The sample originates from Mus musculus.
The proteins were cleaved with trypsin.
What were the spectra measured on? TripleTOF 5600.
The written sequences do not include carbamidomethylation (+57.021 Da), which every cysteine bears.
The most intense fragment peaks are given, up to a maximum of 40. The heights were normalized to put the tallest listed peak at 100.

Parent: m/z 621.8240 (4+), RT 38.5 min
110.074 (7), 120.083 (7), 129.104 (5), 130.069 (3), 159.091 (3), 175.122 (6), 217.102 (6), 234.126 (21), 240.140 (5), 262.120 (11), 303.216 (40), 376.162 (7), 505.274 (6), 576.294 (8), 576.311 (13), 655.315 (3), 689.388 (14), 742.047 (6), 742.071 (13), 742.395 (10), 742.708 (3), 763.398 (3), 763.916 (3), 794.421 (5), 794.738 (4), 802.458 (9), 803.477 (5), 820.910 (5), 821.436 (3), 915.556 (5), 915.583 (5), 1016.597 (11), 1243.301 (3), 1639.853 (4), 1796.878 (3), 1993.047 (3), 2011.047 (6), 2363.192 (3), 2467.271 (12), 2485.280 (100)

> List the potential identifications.
1. NFNVEKINGEWHTIILASDKR, 0.98

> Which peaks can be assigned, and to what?
y2 (303.216), a2 (234.126), y6 (689.388), y5 (576.311), y9 (1016.597), b2 (262.120), F immonium (120.083), b3 (376.162), y4 (505.274), y1 (175.122), y8 (915.556), y14 (1639.853), W immonium (159.091), y13^2+ (763.398), y17-17 (1993.047)

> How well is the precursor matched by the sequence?
The m/z calculates to 621.8303, so the error is -10.1 ppm.

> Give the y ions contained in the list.
y1, y2, y4, y5, y6, y8, y9, y13 and y14.